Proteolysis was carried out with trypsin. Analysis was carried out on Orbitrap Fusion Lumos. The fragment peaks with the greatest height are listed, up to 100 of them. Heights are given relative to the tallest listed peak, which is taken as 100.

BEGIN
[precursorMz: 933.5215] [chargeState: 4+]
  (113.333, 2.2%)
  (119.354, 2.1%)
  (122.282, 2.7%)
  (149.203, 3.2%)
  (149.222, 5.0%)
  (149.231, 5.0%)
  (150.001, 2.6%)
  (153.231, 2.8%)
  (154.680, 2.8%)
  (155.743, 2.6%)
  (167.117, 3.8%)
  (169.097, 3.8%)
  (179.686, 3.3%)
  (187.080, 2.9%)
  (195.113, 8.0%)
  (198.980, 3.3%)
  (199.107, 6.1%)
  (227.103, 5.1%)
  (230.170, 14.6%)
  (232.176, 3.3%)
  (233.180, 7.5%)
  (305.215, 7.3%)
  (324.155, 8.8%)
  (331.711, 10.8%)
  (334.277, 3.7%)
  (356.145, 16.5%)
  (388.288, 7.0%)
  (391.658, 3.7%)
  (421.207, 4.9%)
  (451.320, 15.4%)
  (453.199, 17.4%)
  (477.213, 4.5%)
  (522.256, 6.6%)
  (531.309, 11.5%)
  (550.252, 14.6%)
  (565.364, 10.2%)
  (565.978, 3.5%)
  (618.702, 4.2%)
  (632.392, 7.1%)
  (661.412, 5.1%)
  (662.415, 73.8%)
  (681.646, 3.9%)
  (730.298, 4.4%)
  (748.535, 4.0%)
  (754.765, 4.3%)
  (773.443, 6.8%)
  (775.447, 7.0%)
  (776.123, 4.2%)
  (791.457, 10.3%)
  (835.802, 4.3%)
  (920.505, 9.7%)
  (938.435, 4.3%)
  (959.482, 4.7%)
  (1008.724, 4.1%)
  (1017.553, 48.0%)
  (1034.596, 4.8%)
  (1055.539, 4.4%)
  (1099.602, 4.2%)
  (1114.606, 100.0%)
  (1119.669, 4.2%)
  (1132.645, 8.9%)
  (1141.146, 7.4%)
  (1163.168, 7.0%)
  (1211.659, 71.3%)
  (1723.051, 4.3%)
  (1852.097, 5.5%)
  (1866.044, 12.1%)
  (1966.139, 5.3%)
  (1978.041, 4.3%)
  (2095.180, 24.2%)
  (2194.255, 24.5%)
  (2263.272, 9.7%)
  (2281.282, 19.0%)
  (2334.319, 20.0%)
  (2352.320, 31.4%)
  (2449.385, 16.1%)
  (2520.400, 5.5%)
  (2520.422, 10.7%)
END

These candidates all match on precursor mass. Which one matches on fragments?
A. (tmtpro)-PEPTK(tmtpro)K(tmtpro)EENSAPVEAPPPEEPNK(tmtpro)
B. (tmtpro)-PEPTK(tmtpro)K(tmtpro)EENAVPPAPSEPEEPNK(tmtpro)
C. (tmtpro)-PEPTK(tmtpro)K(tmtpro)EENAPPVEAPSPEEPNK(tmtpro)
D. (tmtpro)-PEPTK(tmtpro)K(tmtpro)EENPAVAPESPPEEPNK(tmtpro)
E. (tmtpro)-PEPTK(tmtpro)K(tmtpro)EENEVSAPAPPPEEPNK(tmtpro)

Option E.

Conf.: 99%
Fragment matches: 451.320: y1; 565.364: y2; 662.415: y3; 331.711: y3^2+; 791.457: y4; 920.505: y5; 1017.553: y6; 1114.606: y7; 1211.659: y8; 531.309: b2; 1723.051: b7; 1852.097: b8; 1966.139: b9; 2095.180: b10; 2194.255: b11; 2281.282: b12; 1141.146: b12^2+; 2352.320: b13; 2449.385: b14; 2520.422: b15; 773.443: y4-H2O; 2263.272: b12-H2O; 2334.319: b13-H2O; 1866.044: parent^2+; 167.117: internal-PP-CO; 169.097: internal-AP; 195.113: internal-PP; 199.107: internal-PT; 227.103: internal-EP; 324.155: internal-PPE; 356.145: internal-PEE; 421.207: internal-PPPE; 453.199: internal-PPEE; 550.252: internal-PPPEE; 305.215: cleaved tag